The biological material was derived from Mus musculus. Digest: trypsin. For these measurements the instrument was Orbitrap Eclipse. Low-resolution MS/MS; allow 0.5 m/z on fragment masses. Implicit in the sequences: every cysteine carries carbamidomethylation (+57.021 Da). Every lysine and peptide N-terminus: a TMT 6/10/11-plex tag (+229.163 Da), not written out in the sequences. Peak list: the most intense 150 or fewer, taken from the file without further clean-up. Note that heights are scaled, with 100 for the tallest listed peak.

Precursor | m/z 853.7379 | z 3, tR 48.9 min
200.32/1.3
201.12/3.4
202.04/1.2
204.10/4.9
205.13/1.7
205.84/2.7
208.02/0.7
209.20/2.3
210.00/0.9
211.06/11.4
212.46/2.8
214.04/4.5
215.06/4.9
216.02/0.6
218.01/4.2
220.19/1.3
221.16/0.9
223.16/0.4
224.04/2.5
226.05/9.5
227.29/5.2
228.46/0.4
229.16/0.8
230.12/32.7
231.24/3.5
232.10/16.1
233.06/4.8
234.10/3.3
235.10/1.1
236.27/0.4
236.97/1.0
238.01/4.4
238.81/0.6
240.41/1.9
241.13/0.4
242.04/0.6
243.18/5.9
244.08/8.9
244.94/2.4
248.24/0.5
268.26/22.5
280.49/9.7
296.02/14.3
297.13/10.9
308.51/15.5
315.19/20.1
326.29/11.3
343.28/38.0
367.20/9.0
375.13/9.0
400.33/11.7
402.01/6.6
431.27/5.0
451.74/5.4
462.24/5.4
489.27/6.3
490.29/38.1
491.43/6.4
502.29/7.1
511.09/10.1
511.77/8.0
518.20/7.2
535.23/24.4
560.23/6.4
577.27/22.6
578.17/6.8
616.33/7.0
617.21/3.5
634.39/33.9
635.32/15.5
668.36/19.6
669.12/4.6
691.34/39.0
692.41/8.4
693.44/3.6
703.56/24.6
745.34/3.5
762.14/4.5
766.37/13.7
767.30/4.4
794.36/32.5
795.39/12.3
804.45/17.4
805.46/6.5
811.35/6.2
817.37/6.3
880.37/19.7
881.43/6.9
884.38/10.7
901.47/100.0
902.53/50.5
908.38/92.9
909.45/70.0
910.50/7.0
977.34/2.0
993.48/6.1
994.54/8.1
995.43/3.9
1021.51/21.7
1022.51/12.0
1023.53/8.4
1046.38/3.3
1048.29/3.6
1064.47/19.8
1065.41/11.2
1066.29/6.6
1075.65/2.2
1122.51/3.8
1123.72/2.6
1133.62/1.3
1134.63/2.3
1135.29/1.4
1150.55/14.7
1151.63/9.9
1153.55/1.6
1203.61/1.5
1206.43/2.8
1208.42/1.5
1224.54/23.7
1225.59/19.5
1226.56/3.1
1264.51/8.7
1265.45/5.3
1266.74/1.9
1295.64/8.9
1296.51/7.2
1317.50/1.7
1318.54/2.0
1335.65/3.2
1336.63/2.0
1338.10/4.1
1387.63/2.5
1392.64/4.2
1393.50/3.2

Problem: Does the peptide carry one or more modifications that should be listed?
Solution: Negative.

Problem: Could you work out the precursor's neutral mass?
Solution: 2558.192 Da, found by subtracting 1.00728 from the m/z and multiplying the difference by 3.

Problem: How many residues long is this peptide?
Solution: 20 amino acid residues.

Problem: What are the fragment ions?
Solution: 375.13 y3; 535.23 y4; 268.26 y4++; 691.34 y6; 804.45 y7; 901.47 y8; 1064.47 y9; 1224.54 y10; 1295.64 y11; 343.28 b1; 490.29 b2; 577.27 b3; 794.36 b5; 908.38 b6; 1021.51 b7; 1150.55 b8; 1264.51 b9; 1335.65 b10; 668.36 b10++; 518.20 y4-NH3; 884.38 y8-NH3; 1392.64 y12-NH3; 315.19 a1; 462.24 a2; 766.37 a5; 634.39 b4 or y5; 491.43 b2 iso1; 578.17 b3 iso1; 692.41 y6 iso1; 795.39 b5 iso1; 805.46 y7 iso1; 902.53 y8 iso1; 1022.51 b7 iso1; 1065.41 y9 iso1; 1151.63 b8 iso1; 1225.59 y10 iso1; 1265.45 b9 iso1; 1296.51 y11 iso1; 1336.63 b10 iso1; 1393.50 y12-NH3 iso1

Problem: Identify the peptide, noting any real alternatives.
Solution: {"IFSGCNIENACYPLGVCAER": 0.99}

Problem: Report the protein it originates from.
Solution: Cytidine deaminase (Cda, P56389), residues 49 to 68.

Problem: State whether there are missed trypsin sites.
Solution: Count: 0.

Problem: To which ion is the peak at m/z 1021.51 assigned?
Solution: m/z 1021.51 is b7: the first 7 residues (IFSGCNI), charge 1+.